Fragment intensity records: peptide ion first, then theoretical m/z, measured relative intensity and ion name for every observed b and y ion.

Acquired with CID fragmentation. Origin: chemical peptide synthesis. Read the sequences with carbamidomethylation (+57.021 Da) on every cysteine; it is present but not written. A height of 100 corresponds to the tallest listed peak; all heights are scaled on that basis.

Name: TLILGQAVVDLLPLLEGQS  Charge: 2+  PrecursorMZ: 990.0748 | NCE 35
{291.130, 1.1} y3; {328.223, 1.2} b3; {420.173, 2.1} y4; {441.307, 0.9} b4; {498.329, 3.2} b5
{533.257, 6.0} y5; {626.387, 15.1} b6; {697.424, 6.0} b7; {743.393, 100.0} y7; {796.493, 29.8} b8
{856.477, 39.1} y8; {895.561, 40.2} b9; {969.562, 19.9} y9; {1010.588, 9.9} b10; {1084.589, 34.9} y10
{1123.672, 43.8} b11; {1183.657, 21.7} y11; {1236.756, 88.3} b12; {1282.725, 6.1} y12; {1333.809, 3.1} b13
{1353.762, 2.7} y13; {1446.893, 6.5} b14; {1481.821, 1.5} y14; {1538.842, 4.4} y15; {1559.977, 13.6} b15
{1651.927, 4.7} y16; {1689.020, 6.9} b16; {1746.041, 1.9} b17

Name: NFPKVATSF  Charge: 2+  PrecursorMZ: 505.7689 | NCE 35
{166.086, 5.1} y1; {244.137, 0.3} b4 2+; {253.118, 3.5} y2; {262.119, 30.9} b2; {329.190, 0.2} b6 2+
{354.166, 2.1} y3; {359.171, 1.6} b3; {375.213, 3.8} y7 2+; {379.713, 0.2} b7 2+; {423.229, 4.6} b8 2+
{425.203, 0.5} y4; {448.747, 12.7} y8 2+; {487.266, 10.1} b4; {524.271, 0.6} y5; {586.335, 1.1} b5
{652.366, 0.8} y6; {657.372, 2.3} b6; {749.419, 100.0} y7; {758.420, 3.2} b7; {845.452, 6.3} b8
{896.488, 1.1} y8

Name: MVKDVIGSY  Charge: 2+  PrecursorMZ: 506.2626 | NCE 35
{182.081, 49.8} y1; {231.116, 28.0} b2; {237.623, 0.1} b4 2+; {269.113, 14.8} y2; {326.135, 37.4} y3
{359.211, 5.2} b3; {372.210, 3.9} b7 2+; {391.208, 0.2} y7 2+; {415.726, 15.2} b8 2+; {439.219, 21.2} y4
{474.238, 7.2} b4; {538.287, 1.4} y5; {573.307, 25.8} b5; {653.314, 12.2} y6; {686.391, 85.0} b6
{743.412, 18.9} b7; {781.409, 100.0} y7; {830.444, 49.5} b8; {880.477, 14.3} y8

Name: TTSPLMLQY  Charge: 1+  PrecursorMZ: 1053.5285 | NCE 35
{310.140, 0.8} y2; {387.187, 0.2} b4; {423.224, 2.7} y3; {500.271, 2.1} b5; {554.264, 6.9} y4
{631.312, 17.4} b6; {667.348, 0.6} y5; {744.396, 33.7} b7; {764.401, 100.0} y6; {851.433, 44.4} y7
{872.455, 60.0} b8; {952.481, 0.2} y8

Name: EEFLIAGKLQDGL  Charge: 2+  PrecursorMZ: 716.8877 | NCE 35
{259.092, 2.1} b2; {304.150, 5.6} y3; {337.198, 0.1} y6 2+; {401.227, 1.2} y8 2+; {406.161, 9.4} b3
{432.209, 4.7} y4; {501.287, 21.2} b9 2+; {514.311, 2.5} y10 2+; {519.245, 18.1} b4; {545.293, 9.9} y5
{565.316, 4.0} b10 2+; {587.845, 9.1} y11 2+; {622.830, 20.8} b11 2+; {632.329, 35.4} b5; {651.340, 19.1} b12 2+
{673.388, 16.8} y6; {703.366, 32.9} b6; {730.409, 67.1} y7; {760.388, 6.5} b7; {801.446, 100.0} y8
{888.483, 9.1} b8; {914.531, 39.1} y9; {1001.567, 12.0} b9; {1027.615, 9.3} y10; {1129.625, 24.9} b10
{1174.683, 5.0} y11; {1244.652, 2.0} b11; {1301.674, 1.7} b12; {1303.726, 0.2} y12

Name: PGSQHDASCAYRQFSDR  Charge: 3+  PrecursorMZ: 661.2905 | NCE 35
{189.093, 0.1} y3 2+; {242.114, 1.9} b3; {254.119, 0.9} b5 2+; {290.146, 1.3} y2; {311.633, 1.2} b6 2+
{347.151, 1.0} b7 2+; {370.172, 4.2} b4; {377.178, 11.1} y3; {390.667, 1.2} b8 2+; {486.238, 2.6} y7 2+
{506.201, 21.7} b10 2+; {507.231, 8.2} b5; {521.757, 4.3} y8 2+; {524.246, 2.6} y4; {601.772, 6.1} y9 2+
{622.258, 16.8} b6; {645.288, 22.4} y10 2+; {652.305, 100.0} y5; {665.783, 0.4} b12 2+; {680.807, 45.8} y11 2+
{693.295, 5.1} b7; {729.813, 4.1} b13 2+; {738.320, 47.3} y12 2+; {780.327, 2.7} b8; {803.347, 3.1} b14 2+
{806.850, 76.4} y13 2+; {808.406, 6.5} y6; {846.863, 3.2} b15 2+; {904.376, 26.8} b16 2+; {914.395, 13.1} y15 2+
{940.358, 1.5} b9; {971.469, 0.6} y7; {1011.395, 0.9} b10; {1174.458, 1.8} b11; {1330.559, 0.1} b12
{1360.606, 0.4} y11; {1458.618, 0.3} b13; {1740.751, 0.1} y14